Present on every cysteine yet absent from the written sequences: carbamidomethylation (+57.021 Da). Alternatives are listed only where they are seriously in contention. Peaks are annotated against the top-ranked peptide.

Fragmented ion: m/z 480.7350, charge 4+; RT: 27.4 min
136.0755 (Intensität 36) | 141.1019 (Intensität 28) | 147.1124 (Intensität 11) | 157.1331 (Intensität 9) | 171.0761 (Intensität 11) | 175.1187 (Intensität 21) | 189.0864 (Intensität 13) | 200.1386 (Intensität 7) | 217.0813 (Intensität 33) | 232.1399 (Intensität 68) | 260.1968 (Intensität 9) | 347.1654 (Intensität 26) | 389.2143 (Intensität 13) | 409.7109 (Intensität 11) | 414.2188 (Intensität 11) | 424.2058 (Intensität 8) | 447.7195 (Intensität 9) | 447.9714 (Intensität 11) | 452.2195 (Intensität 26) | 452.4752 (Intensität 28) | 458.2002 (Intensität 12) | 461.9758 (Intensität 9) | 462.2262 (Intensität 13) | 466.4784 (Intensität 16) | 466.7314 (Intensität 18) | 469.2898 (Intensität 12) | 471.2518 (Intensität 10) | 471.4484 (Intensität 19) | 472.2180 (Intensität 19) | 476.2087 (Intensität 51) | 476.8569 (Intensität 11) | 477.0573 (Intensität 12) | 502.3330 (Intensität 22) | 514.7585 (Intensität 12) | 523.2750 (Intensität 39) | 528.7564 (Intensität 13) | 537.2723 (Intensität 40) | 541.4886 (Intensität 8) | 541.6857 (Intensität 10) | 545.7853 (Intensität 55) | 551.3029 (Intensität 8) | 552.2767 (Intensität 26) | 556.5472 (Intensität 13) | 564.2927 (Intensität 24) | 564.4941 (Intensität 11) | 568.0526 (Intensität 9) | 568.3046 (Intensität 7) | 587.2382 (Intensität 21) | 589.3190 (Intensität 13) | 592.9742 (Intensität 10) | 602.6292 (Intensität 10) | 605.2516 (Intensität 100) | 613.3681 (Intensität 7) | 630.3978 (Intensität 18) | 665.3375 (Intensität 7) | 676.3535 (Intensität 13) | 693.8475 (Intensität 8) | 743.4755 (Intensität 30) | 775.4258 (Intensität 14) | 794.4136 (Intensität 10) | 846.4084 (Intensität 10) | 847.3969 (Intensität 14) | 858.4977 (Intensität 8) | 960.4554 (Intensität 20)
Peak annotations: 605.25: y5+ | 232.14: y2+ | 476.21: y4+ | 537.27: b9++ | 136.08: immonium Y | 347.17: y3+ | 175.12: y1+ | 587.24: y5-H2O+ | 960.46: b8+ | 472.22: b8-NH3++ | 847.40: y6+ | 528.76: b9-NH3++ | 458.20: y4-H2O+ | 846.41: b7+ | 665.34: b6-H2O+
First choice: DKRPEGYNLK[GG]EEDGR
Estimated confidence: 99%
Runners-up: n/a
Modified residues: a diglycine remnant of ubiquitin on K10
Molecular formula: C79H126N26O30
Calculated mass: 1918.9133 Da
Precursor error: -1.3 ppm
Matched intensity: 38%
Bond coverage: 8 of 14
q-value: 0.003
Organism: Mus musculus
Precursor neutral mass: 1918.911 Da
Residues whose order the peaks leave open: D1-Y7

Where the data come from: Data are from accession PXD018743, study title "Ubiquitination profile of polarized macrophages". The analysed material came from Mus musculus. The sample: material: macrophages; treatment: lipopolysaccharide; extract: K-ε-GG ubiquitin remnant peptide enrichment. Peptides were generated by digestion with trypsin. The instrument was Q Exactive, and the fragmentation method was HCD.